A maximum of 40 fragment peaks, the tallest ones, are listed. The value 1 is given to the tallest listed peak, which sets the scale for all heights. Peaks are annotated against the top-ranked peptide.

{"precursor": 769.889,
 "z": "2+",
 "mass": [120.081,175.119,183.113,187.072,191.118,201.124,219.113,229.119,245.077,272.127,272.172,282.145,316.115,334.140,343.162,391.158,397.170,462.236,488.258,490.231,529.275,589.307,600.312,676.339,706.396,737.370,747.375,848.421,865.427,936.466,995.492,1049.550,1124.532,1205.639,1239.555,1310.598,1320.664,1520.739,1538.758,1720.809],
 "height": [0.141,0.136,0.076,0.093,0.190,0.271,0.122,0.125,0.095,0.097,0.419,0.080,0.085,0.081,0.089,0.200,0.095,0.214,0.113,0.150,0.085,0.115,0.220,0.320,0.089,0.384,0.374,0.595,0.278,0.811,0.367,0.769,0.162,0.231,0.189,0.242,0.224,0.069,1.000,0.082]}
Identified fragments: 120.081 = F immonium; 175.119 = y(1); 191.118 = a(2); 219.113 = b(2); 272.127 = int. DGV; 272.172 = y(2); 334.140 = b(3); 391.158 = b(4); 462.236 = a(5); 490.231 = b(5); 529.275 = y(4); 600.312 = y(5); 737.370 = y(6); 865.427 = y(7); 936.466 = y(8); 1049.550 = y(9); 1205.639 = y(11); 1320.664 = y(12)
Rank 1: AFDGVIAQHAQEPR
Assignment confidence: confident, 99%
Formula: C67H103N21O21; Calculated monoisotopic mass: 1537.7637 Da; Matched intensity: 50%; Backbone bonds with an ion: 11 of 13; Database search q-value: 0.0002; Source protein: Dihydroorotase (pyrC, A0ABY3ZA97); Residues: 170-183

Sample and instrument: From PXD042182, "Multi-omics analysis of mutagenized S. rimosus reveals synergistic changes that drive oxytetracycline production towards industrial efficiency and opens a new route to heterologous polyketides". Species sampled: Streptomyces rimosus subsp. rimosus. Conditions of this sample: material: cells. Digestion enzyme: trypsin. For these measurements the instrument was Q Exactive HF. Fragment peaks have been charge-reduced to 1+ wherever their charge could be determined.